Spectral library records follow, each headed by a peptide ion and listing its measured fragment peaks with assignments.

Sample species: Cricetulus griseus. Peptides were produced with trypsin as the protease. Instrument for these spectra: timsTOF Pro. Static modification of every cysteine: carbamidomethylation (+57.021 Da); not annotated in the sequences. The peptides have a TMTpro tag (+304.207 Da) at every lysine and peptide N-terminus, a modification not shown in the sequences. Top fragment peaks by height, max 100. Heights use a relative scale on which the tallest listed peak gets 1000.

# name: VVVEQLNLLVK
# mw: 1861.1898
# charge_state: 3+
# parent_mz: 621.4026
| mass/charge | RA | Ion |
| ---: | ---: | ---: |
| 101.073 | 39 |  |
| 103.054 | 25 |  |
| 121.086 | 29 |  |
| 138.092 | 103 |  |
| 147.089 | 23 |  |
| 159.092 | 51 |  |
| 171.149 | 72 |  |
| 181.099 | 30 |  |
| 195.078 | 17 |  |
| 203.104 | 58 |  |
| 219.139 | 39 |  |
| 228.139 | 18 |  |
| 230.155 | 27 |  |
| 237.112 | 36 |  |
| 239.154 | 185 |  |
| 251.250 | 625 |  |
| 252.110 | 18 |  |
| 255.250 | 835 |  |
| 257.254 | 819 |  |
| 261.271 | 881 |  |
| 263.277 | 1000 |  |
| 265.285 | 813 |  |
| 271.148 | 25 |  |
| 281.195 | 42 |  |
| 287.174 | 33 |  |
| 295.170 | 34 |  |
| 303.179 | 17 |  |
| 305.202 | 30 |  |
| 309.161 | 48 |  |
| 345.249 | 69 |  |
| 356.196 | 28 |  |
| 366.147 | 15 |  |
| 375.238 | 54 |  |
| 376.284 | 50 | a1 |
| 387.158 | 29 |  |
| 395.217 | 29 |  |
| 397.170 | 15 |  |
| 397.356 | 16 |  |
| 399.259 | 22 |  |
| 401.264 | 23 |  |
| 403.279 | 25 |  |
| 404.283 | 175 | b1 |
| 423.207 | 39 |  |
| 434.288 | 15 | y1-17 |
| 435.748 | 14 |  |
| 450.314 | 21 |  |
| 451.320 | 276 | y1 |
| 454.299 | 15 | internal LNLL |
| 486.809 | 27 |  |
| 493.293 | 20 |  |
| 502.346 | 48 | y6(2+) |
| 503.350 | 397 | b2 |
| 509.358 | 14 |  |
| 514.316 | 14 |  |
| 531.388 | 26 |  |
| 550.385 | 411 | y2 |
| 561.344 | 32 |  |
| 563.275 | 20 |  |
| 563.363 | 16 |  |
| 571.860 | 16 |  |
| 574.417 | 33 | a3 |
| 586.390 | 16 |  |
| 602.417 | 598 | b3 |
| 614.421 | 17 |  |
| 629.721 | 21 |  |
| 660.370 | 16 |  |
| 663.468 | 257 | y3 |
| 675.405 | 14 |  |
| 677.316 | 18 |  |
| 682.322 | 26 |  |
| 683.410 | 15 |  |
| 696.451 | 15 |  |
| 702.458 | 32 |  |
| 709.889 | 21 |  |
| 716.464 | 14 |  |
| 731.460 | 434 | b4 |
| 748.486 | 68 |  |
| 758.502 | 16 |  |
| 759.423 | 23 |  |
| 776.548 | 31 | y4 |
| 789.410 | 17 |  |
| 819.546 | 19 |  |
| 825.454 | 24 |  |
| 829.567 | 19 |  |
| 832.518 | 22 |  |
| 837.538 | 28 |  |
| 859.520 | 398 | b5 |
| 864.541 | 20 |  |
| 872.443 | 16 |  |
| 879.506 | 29 |  |
| 880.451 | 23 |  |
| 884.540 | 18 |  |
| 890.590 | 32 | y5 |
| 973.607 | 38 |  |
| 1008.486 | 21 |  |
| 1037.569 | 15 |  |
| 1069.648 | 14 |  |
| 1070.549 | 23 |  |
| 1127.728 | 14 |  |
| 1199.704 | 49 |  |
Assignment confidence: very strong, 99%

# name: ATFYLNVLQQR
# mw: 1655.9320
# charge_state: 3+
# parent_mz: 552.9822
| mass/charge | RA | Ion |
| ---: | ---: | ---: |
| 118.067 | 43 |  |
| 120.082 | 653 | immonium F |
| 136.077 | 1000 | immonium Y |
| 141.104 | 174 |  |
| 147.086 | 40 |  |
| 169.097 | 52 |  |
| 175.119 | 120 | y1 |
| 186.125 | 222 |  |
| 205.059 | 22 |  |
| 212.111 | 21 |  |
| 214.121 | 34 |  |
| 219.135 | 77 |  |
| 223.155 | 47 |  |
| 229.149 | 62 |  |
| 231.180 | 87 |  |
| 233.181 | 20 |  |
| 237.095 | 143 |  |
| 240.115 | 13 |  |
| 253.241 | 571 |  |
| 255.247 | 650 |  |
| 257.257 | 684 |  |
| 259.264 | 671 |  |
| 261.271 | 549 |  |
| 265.284 | 716 |  |
| 268.156 | 16 |  |
| 291.163 | 42 |  |
| 303.176 | 56 | y2 |
| 310.179 | 16 |  |
| 315.178 | 148 |  |
| 333.158 | 50 |  |
| 339.163 | 60 |  |
| 365.138 | 34 |  |
| 369.212 | 45 |  |
| 376.251 | 96 | b1 |
| 380.163 | 34 |  |
| 387.265 | 22 |  |
| 389.217 | 13 |  |
| 396.200 | 46 |  |
| 411.194 | 42 |  |
| 414.209 | 33 | y3-17 |
| 419.300 | 19 |  |
| 423.224 | 13 |  |
| 431.239 | 25 | y3 |
| 433.272 | 97 |  |
| 447.264 | 17 |  |
| 449.304 | 34 | a2 |
| 451.279 | 22 |  |
| 459.288 | 62 | b2-18 |
| 459.334 | 24 |  |
| 463.283 | 13 |  |
| 472.289 | 17 |  |
| 476.297 | 14 |  |
| 477.298 | 369 | b2 |
| 489.334 | 16 |  |
| 505.326 | 18 |  |
| 507.336 | 19 |  |
| 527.295 | 23 | y4-17 |
| 532.340 | 22 |  |
| 542.850 | 13 |  |
| 544.318 | 247 | y4 |
| 562.360 | 22 |  |
| 572.336 | 21 |  |
| 578.358 | 31 |  |
| 587.380 | 14 |  |
| 596.372 | 159 | a3 |
| 606.356 | 66 | b3-18 |
| 609.441 | 21 |  |
| 616.387 | 13 |  |
| 623.347 | 13 |  |
| 624.365 | 443 | b3 |
| 637.354 | 22 |  |
| 639.363 | 26 |  |
| 643.387 | 116 | y5 |
| 645.452 | 13 |  |
| 653.374 | 36 |  |
| 660.853 | 13 |  |
| 679.394 | 21 |  |
| 688.462 | 19 |  |
| 697.510 | 14 |  |
| 716.446 | 15 |  |
| 732.356 | 16 |  |
| 740.413 | 86 | y6-17 |
| 743.472 | 14 |  |
| 757.429 | 253 | y6 |
| 759.431 | 68 | a4 |
| 767.460 | 13 |  |
| 768.402 | 17 |  |
| 772.474 | 17 |  |
| 781.428 | 19 |  |
| 786.384 | 16 |  |
| 787.433 | 176 | b4 |
| 791.443 | 13 |  |
| 853.499 | 45 |  |
| 870.516 | 100 | y7 |
| 900.521 | 30 | b5 |
| 978.531 | 13 |  |
| 997.526 | 16 | b6-17 |
| 1033.579 | 22 | y8 |
| 1079.520 | 13 |  |
| 1278.656 | 16 |  |
Assignment confidence: very strong, 99%

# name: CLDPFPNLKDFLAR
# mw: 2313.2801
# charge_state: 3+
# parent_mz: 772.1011
| mass/charge | RA | Ion |
| ---: | ---: | ---: |
| 114.068 | 19 |  |
| 116.053 | 19 |  |
| 120.081 | 86 | immonium F |
| 159.096 | 22 |  |
| 173.085 | 27 |  |
| 175.121 | 123 | y1 |
| 179.171 | 16 |  |
| 184.109 | 17 |  |
| 188.087 | 22 |  |
| 213.109 | 21 |  |
| 215.139 | 16 |  |
| 217.135 | 25 |  |
| 219.126 | 24 |  |
| 229.130 | 20 | y2-17 |
| 233.167 | 15 |  |
| 251.250 | 630 |  |
| 255.250 | 419 |  |
| 257.256 | 780 |  |
| 259.262 | 593 |  |
| 261.270 | 362 |  |
| 265.284 | 611 |  |
| 299.185 | 38 |  |
| 305.209 | 11 |  |
| 309.227 | 30 |  |
| 315.178 | 45 |  |
| 333.177 | 43 |  |
| 369.220 | 19 |  |
| 371.254 | 13 |  |
| 381.200 | 14 |  |
| 387.182 | 23 |  |
| 397.123 | 29 |  |
| 423.206 | 42 |  |
| 451.330 | 11 |  |
| 506.308 | 77 | y4 |
| 621.347 | 25 | y5 |
| 689.413 | 66 | y9(2+) |
| 691.389 | 43 |  |
| 693.354 | 254 | b3 |
| 745.410 | 12 |  |
| 762.937 | 14 | y10(2+) |
| 782.362 | 14 |  |
| 811.974 | 14 |  |
| 825.403 | 14 |  |
| 929.476 | 28 |  |
| 937.468 | 27 | b5 |
| 991.522 | 21 |  |
| 1006.539 | 14 |  |
| 1072.570 | 19 |  |
| 1082.607 | 11 |  |
| 1372.758 | 13 |  |
| 1378.838 | 40 |  |
| 1467.783 | 12 |  |
| 1498.874 | 18 |  |
| 1513.870 | 13 |  |
| 1579.971 | 18 |  |
| 1603.929 | 11 | y11-18 |
| 1621.934 | 376 | y11 |
| 1737.945 | 14 |  |
| 1808.968 | 43 | b10 |
| 1850.060 | 17 | y13 |
| 2083.056 | 21 |  |
| 2122.104 | 13 |  |
| 2136.127 | 15 |  |
| 2141.167 | 49 |  |
| 2153.154 | 166 |  |
| 2155.160 | 45 |  |
| 2157.162 | 128 |  |
| 2159.169 | 413 |  |
| 2314.284 | 1000 | precursor |
Assignment confidence: very strong, 99%

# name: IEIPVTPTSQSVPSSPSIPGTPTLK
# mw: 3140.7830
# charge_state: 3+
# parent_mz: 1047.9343
| mass/charge | RA | Ion |
| ---: | ---: | ---: |
| 110.072 | 26 |  |
| 115.085 | 13 |  |
| 155.086 | 109 |  |
| 159.113 | 31 |  |
| 167.084 | 63 |  |
| 169.131 | 69 |  |
| 171.109 | 101 |  |
| 173.151 | 26 |  |
| 181.092 | 42 |  |
| 185.096 | 60 |  |
| 201.125 | 21 |  |
| 227.125 | 16 |  |
| 231.099 | 16 |  |
| 236.106 | 14 |  |
| 238.120 | 18 |  |
| 251.248 | 329 |  |
| 255.250 | 360 |  |
| 257.256 | 446 |  |
| 261.270 | 333 |  |
| 263.278 | 348 |  |
| 265.284 | 314 |  |
| 275.217 | 21 |  |
| 298.218 | 14 |  |
| 313.181 | 82 |  |
| 315.195 | 39 |  |
| 367.195 | 20 |  |
| 393.178 | 15 |  |
| 396.191 | 35 |  |
| 397.210 | 38 |  |
| 407.253 | 18 |  |
| 414.194 | 26 | internal PTSQ |
| 417.238 | 15 |  |
| 451.315 | 36 | y1 |
| 479.300 | 20 |  |
| 483.220 | 64 |  |
| 500.341 | 23 |  |
| 547.344 | 55 | b2 |
| 551.279 | 70 |  |
| 552.294 | 17 |  |
| 564.400 | 28 | y2 |
| 569.292 | 46 | internal PSSPSI |
| 572.293 | 25 |  |
| 583.295 | 50 |  |
| 591.339 | 22 |  |
| 603.848 | 15 |  |
| 612.847 | 16 |  |
| 613.374 | 75 |  |
| 622.361 | 15 |  |
| 660.428 | 321 | b3 |
| 700.416 | 13 |  |
| 710.776 | 13 |  |
| 711.393 | 14 |  |
| 712.381 | 27 |  |
| 714.917 | 13 |  |
| 751.791 | 13 |  |
| 757.519 | 21 |  |
| 762.503 | 161 | y4 |
| 769.938 | 41 |  |
| 782.383 | 26 |  |
| 784.954 | 14 | y13-17(2+) |
| 794.960 | 17 |  |
| 805.905 | 13 |  |
| 819.928 | 18 |  |
| 824.417 | 19 |  |
| 824.982 | 16 |  |
| 856.545 | 133 | b5 |
| 863.542 | 22 | y5 |
| 869.538 | 13 |  |
| 879.454 | 15 |  |
| 880.451 | 58 |  |
| 895.948 | 17 |  |
| 898.475 | 14 |  |
| 920.567 | 15 | y6 |
| 957.593 | 338 | b6 |
| 979.549 | 15 |  |
| 991.953 | 16 |  |
| 999.605 | 21 | y7-18 |
| 1009.556 | 39 |  |
| 1015.582 | 26 |  |
| 1017.623 | 594 | y7 |
| 1067.485 | 22 |  |
| 1083.656 | 23 |  |
| 1099.837 | 17 |  |
| 1135.602 | 14 |  |
| 1313.779 | 20 |  |
| 1315.793 | 86 |  |
| 1333.774 | 13 |  |
| 1402.818 | 65 |  |
| 1439.808 | 294 | b11-18 |
| 1457.810 | 128 | b11 |
| 1530.895 | 13 |  |
| 1556.907 | 22 | b12 |
| 1585.902 | 302 | y13 |
| 1587.909 | 42 |  |
| 1653.940 | 25 | b13 |
| 1685.989 | 29 |  |
| 2092.117 | 1000 |  |
| 2097.203 | 139 |  |
| 2376.669 | 14 |  |
| 3143.780 | 34 |  |
Assignment confidence: very strong, 99%